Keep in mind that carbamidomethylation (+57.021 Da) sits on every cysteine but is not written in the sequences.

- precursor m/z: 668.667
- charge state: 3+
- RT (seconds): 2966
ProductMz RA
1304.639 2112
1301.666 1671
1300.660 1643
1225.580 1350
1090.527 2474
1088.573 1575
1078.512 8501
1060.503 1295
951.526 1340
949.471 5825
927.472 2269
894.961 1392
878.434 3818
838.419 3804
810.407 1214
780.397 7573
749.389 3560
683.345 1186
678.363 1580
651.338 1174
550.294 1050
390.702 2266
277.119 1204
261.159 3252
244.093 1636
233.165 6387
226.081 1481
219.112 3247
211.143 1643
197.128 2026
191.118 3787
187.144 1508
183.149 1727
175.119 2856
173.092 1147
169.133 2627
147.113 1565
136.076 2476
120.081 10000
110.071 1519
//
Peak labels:
- y1, 175.12
- y5, 683.35
- y6, 780.40
- y6^2, 390.70
- y7, 927.47
- y8, 1090.53
- y10, 1300.66
- b2, 244.09
- b2-18, 226.08
- b9-17, 1060.50
- imm(H), 110.07
- imm(F), 120.08
- imm(Y), 136.08
- y10 13C, 1301.67
Candidates, best first:
- ENPVYTPLYFPEELHR, probability 90%
Modified residues: none
Formula: C94H134N22O27
Theoretical neutral mass: 2002.9789 Da
Matched intensity: 37%
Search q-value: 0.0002
Neutral mass: 2002.979 Da

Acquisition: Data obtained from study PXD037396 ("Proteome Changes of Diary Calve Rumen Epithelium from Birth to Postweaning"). This sample is of Bos taurus origin. The sample: strain: Holstein; material: rumen epithelium. Digestion of the proteins employed trypsin. MS instrument: Q Exactive HF | fragmentation: HCD.